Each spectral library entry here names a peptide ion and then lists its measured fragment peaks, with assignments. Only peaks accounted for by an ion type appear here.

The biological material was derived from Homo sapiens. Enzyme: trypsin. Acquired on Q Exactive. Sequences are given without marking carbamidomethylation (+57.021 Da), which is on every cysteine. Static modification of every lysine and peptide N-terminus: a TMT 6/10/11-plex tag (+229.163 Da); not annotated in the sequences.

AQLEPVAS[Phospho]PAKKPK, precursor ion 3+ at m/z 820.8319
230.171 11 tag ion / 301.209 3 b1 /
429.267 4 b2 / 473.330 6 y2 /
542.351 4 b3 / 671.394 14 b4 /
678.472 52 y6 2+ / 788.174 100 p-H3PO4 3+ /
846.562 14 y10-H3PO4 2+ / 867.513 3 b6 /
1007.574 14 b8-H3PO4
Match probability: 0.99

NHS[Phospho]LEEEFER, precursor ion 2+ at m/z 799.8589
102.056 2 immonium E / 110.072 3 immonium H /
120.081 1 immonium F / 175.120 9 y1 /
230.171 14 tag ion / 316.219 2 a1 /
344.214 7 b1 / 451.231 4 y3 /
453.278 2 a2 / 481.273 4 b2 /
550.294 4 b3-H3PO4 / 580.272 3 y4 /
709.315 3 y5 / 750.868 100 p-H3PO4 2+ /
792.424 2 b5-H3PO4 / 1020.463 5 y8-H3PO4 /
1157.524 4 y9-H3PO4
Match probability: 0.99

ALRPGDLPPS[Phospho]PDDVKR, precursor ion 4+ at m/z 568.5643
112.087 10 immonium R-NH3 / 158.094 6 y1-NH3 /
175.120 30 y1 / 213.088 3 internal-PD /
230.171 65 tag ion / 270.109 14 internal-PGD /
273.213 4 a1 / 285.701 7 b3 2+ /
301.209 9 b1 / 316.227 31 y3 2+ /
328.116 4 internal-PDD / 373.741 28 y4 2+ /
411.247 4 b6-H2O 2+ / 414.292 7 b2 /
420.252 100 b6 2+ / 476.793 19 b7 2+ /
479.782 19 y6 2+ / 514.292 21 y7-H3PO4 2+ /
515.356 7 y2-NH3 / 525.318 12 b8 2+ /
553.368 21 b3-NH3 / 562.821 7 y8-H3PO4 2+
Match probability: 0.99